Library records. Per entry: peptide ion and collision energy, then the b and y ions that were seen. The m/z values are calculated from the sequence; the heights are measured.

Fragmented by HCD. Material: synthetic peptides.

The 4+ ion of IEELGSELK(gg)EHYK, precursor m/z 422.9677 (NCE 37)
> 147.113 = 53 (y1)
> 243.134 = 100 (b2)
> 310.176 = 68 (y2)
> 372.177 = 64 (b3)
> 409.711 = 7 (y5²⁺)
> 447.235 = 64 (y3)
> 466.253 = 12 (y6²⁺)
> 485.261 = 9 (b4)
> 576.278 = 48 (y4)
> 818.416 = 48 (y5)
> 931.500 = 21 (y6)
> 1060.542 = 5 (y7)

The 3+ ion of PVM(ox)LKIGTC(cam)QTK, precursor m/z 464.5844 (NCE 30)
> 147.113 = 31 (y1)
> 197.128 = 42 (b2)
> 248.160 = 12 (y2)
> 344.164 = 35 (b3)
> 376.219 = 4 (y3)
> 404.205 = 5 (y7²⁺)
> 457.248 = 13 (b4)
> 468.253 = 18 (y8²⁺)
> 524.795 = 12 (y9²⁺)
> 536.250 = 18 (y4)
> 585.343 = 13 (b5)
> 598.312 = 82 (y10²⁺)
> 637.297 = 6 (y5)
> 647.846 = 62 (y11²⁺)
> 694.319 = 100 (y6)
> 807.403 = 60 (y7)
> 935.498 = 14 (y8)
> 1048.582 = 11 (y9)

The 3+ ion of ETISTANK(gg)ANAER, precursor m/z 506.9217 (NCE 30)
> 175.119 = 34 (y1)
> 231.098 = 16 (b2)
> 304.162 = 15 (y2)
> 375.199 = 37 (y3)
> 401.712 = 11 (y6²⁺)
> 458.733 = 25 (y7²⁺)
> 489.242 = 94 (y4)
> 494.252 = 18 (y8²⁺)
> 544.776 = 15 (y9²⁺)
> 560.279 = 100 (y5)
> 588.292 = 43 (y10²⁺)
> 644.834 = 10 (y11²⁺)
> 802.417 = 21 (y6)
> 916.460 = 19 (y7)
> 987.497 = 13 (y8)

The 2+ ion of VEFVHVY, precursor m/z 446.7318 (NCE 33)
> 182.081 = 62 (y1)
> 229.118 = 72 (b2)
> 281.150 = 19 (y2)
> 332.676 = 5 (y5²⁺)
> 376.187 = 9 (b3)
> 418.208 = 100 (y3)
> 517.277 = 20 (y4)
> 612.314 = 42 (b5)
> 664.345 = 42 (y5)
> 711.382 = 5 (b6)
> 793.388 = 32 (y6)

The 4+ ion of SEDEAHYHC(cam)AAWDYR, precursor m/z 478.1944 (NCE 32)
> 175.119 = 10 (y1)
> 217.082 = 24 (b2)
> 332.109 = 3 (b3)
> 335.127 = 2 (b6²⁺)
> 338.182 = 100 (y2)
> 377.138 = 8 (b9³⁺)
> 400.817 = 3 (b10³⁺)
> 453.209 = 26 (y3)
> 460.196 = 2 (y10³⁺)
> 461.151 = 2 (b4)
> 471.200 = 9 (y7²⁺)
> 485.188 = 7 (b8²⁺)
> 532.189 = 1 (b5)
> 539.730 = 2 (y8²⁺)
> 565.204 = 14 (b9²⁺)
> 600.722 = 9 (b10²⁺)
> 608.246 = 1 (y14³⁺)
> 621.261 = 5 (y9²⁺)
> 636.241 = 3 (b11²⁺)
> 639.289 = 31 (y4)
> 669.247 = 2 (b6)
> 689.791 = 4 (y10²⁺)
> 710.326 = 25 (y5)
> 725.309 = 8 (y11²⁺)
> 781.363 = 12 (y6)
> 832.311 = 2 (b7)
> 941.393 = 8 (y7)
> 969.370 = 3 (b8)
> 1078.452 = 2 (y8)

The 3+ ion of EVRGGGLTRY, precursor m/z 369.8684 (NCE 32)
> 182.081 = 5 (y1)
> 338.182 = 13 (y2)
> 439.230 = 100 (y3)
> 440.243 = 24 (y8²⁺)
> 489.778 = 7 (y9²⁺)
> 552.314 = 10 (y4)
> 556.284 = 9 (b6)
> 609.336 = 4 (y5)
> 723.378 = 2 (y7)

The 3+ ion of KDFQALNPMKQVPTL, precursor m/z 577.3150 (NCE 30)
> 132.102 = 67 (y1)
> 233.150 = 28 (y2)
> 244.129 = 7 (b2)
> 260.132 = 4 (b4²⁺)
> 295.650 = 7 (b5²⁺)
> 330.202 = 83 (y3)
> 352.192 = 8 (b6²⁺)
> 409.214 = 11 (b7²⁺)
> 429.271 = 5 (y4)
> 457.262 = 51 (y8²⁺)
> 514.284 = 3 (y9²⁺)
> 519.256 = 15 (b4)
> 523.260 = 3 (b9²⁺)
> 557.329 = 2 (y5)
> 587.308 = 10 (b10²⁺)
> 590.293 = 89 (b5)
> 651.337 = 50 (b11²⁺)
> 685.424 = 16 (y6)
> 700.871 = 100 (b12²⁺)
> 703.377 = 57 (b6)
> 749.398 = 7 (b13²⁺)
> 799.922 = 24 (b14²⁺)
> 816.465 = 6 (y7)
> 817.420 = 52 (b7)
> 913.518 = 28 (y8)
> 1027.560 = 4 (y9)
> 1045.514 = 12 (b9)
> 1173.609 = 7 (b10)

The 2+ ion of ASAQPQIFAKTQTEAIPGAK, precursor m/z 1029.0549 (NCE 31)
> 147.113 = 2 (y1)
> 159.076 = 3 (b2)
> 218.150 = 4 (y2)
> 275.171 = 4 (y3)
> 358.172 = 11 (b4)
> 372.224 = 100 (y4)
> 485.308 = 4 (y5)
> 556.345 = 4 (y6)
> 583.283 = 6 (b6)
> 685.388 = 6 (y7)
> 696.367 = 8 (b7)
> 843.436 = 7 (b8)
> 850.473 = 44 (y16²⁺)
> 914.494 = 9 (y9)
> 1015.542 = 12 (y10)
> 1143.637 = 9 (y11)
> 1214.674 = 10 (y12)
> 1361.742 = 17 (y13)
> 1474.826 = 7 (y14)
> 1572.802 = 4 (b15)
> 1685.886 = 13 (b16)
> 1699.938 = 19 (y16)